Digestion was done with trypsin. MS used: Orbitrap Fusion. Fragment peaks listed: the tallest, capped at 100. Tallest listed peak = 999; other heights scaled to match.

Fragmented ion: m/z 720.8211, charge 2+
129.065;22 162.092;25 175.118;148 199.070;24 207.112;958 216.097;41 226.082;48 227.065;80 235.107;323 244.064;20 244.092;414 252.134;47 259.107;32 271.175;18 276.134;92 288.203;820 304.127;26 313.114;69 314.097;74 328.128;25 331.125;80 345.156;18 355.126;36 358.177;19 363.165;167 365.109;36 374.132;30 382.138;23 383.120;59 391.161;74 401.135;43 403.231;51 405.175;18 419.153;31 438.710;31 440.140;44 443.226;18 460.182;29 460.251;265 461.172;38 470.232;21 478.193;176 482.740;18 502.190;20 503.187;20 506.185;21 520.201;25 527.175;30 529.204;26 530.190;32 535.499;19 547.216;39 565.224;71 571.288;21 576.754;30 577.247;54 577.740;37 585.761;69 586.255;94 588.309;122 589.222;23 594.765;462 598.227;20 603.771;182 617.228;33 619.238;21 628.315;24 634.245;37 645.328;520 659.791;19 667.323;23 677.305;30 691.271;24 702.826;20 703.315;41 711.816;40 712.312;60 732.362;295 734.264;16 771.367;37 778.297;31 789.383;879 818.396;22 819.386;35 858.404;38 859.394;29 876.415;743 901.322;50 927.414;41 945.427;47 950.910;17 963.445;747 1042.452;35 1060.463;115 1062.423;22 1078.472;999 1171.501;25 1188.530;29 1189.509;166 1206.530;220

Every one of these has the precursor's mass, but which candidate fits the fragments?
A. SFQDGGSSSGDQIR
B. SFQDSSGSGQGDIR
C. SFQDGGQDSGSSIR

B fits best.

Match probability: 0.99
Peak annotations: 175.118 y1, 207.112 a2, 216.097 internal QD-CO, 235.107 b2, 244.092 internal QD, 271.175 y2-NH3, 276.134 internal FQ, 288.203 y2, 313.114 internal QDS-H2O, 331.125 internal QDS, 345.156 b3-H2O, 363.165 b3, 391.161 internal FQD, 403.231 y3, 438.710 y9 2+, 443.226 y4-NH3, 460.182 b4-H2O, 460.251 y4, 478.193 b4, 547.216 b5-H2O, 565.224 b5, 571.288 y5-NH3, 588.309 y5, 594.765 y12-H2O 2+, 603.771 y12 2+, 634.245 b6-H2O, 645.328 y6, 677.305 y13 2+, 691.271 b7-H2O, 711.816 precursor-H2O 2+, 712.312 precursor-NH3 2+, 732.362 y7, 771.367 y8-H2O, 778.297 b8-H2O, 789.383 y8, 858.404 y9-H2O, 859.394 y9-NH3, 876.415 y9, 963.445 y10, 1060.463 y11-H2O, 1078.472 y11, 1188.530 y12-H2O, 1189.509 y12-NH3, 1206.530 y12